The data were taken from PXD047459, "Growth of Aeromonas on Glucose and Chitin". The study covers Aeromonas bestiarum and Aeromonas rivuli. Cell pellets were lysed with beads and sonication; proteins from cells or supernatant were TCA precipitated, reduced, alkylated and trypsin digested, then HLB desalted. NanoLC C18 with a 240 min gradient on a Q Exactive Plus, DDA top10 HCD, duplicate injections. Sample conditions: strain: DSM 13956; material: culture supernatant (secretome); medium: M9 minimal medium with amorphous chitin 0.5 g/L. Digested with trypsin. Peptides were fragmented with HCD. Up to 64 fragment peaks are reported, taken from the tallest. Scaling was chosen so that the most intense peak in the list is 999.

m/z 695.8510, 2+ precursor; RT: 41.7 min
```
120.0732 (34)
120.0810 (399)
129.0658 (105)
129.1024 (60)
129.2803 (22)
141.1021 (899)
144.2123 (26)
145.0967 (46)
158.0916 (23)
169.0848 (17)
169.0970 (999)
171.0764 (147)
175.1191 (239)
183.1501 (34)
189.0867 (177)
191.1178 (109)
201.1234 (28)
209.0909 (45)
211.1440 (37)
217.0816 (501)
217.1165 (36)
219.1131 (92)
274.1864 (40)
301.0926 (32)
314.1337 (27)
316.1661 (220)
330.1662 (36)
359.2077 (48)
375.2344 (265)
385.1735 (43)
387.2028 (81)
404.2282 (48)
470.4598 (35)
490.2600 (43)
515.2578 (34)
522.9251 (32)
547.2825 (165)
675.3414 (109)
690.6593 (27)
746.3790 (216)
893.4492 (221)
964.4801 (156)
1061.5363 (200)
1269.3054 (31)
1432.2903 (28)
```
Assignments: 175.1191 y1 | 274.1864 y2 | 375.2344 y3 | 490.2600 y4 | 547.2825 y5 | 675.3414 y6 | 746.3790 y7 | 893.4492 y8 | 964.4801 y9 | 1061.5363 y10 | 217.0816 b2 | 330.1662 b3 | 158.0916 y1-NH3 | 189.0867 a2 | 141.1021 PA-CO internal | 169.0970 PA internal | 183.1501 IP-CO internal | 191.1178 AF-CO internal | 201.1234 TV internal | 211.1440 IP internal | 219.1131 AF internal | 316.1661 PAF internal | 387.2028 PAFA internal | 515.2578 PAFAQ internal | 120.0810 imm F
Assignment: TDIPAFAQGDTVR (confident)
Elemental formula: C60H95N17O21 | Calculated mass: 1389.6888 Da | Error: -1.0 ppm | Intensity explained: 86% | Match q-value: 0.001 | Source protein: Large ribosomal subunit protein bL19 (rplS, A0A081LSD1) | Protein positions: 15-27 | Order not fixed by the main ion series: T1-D2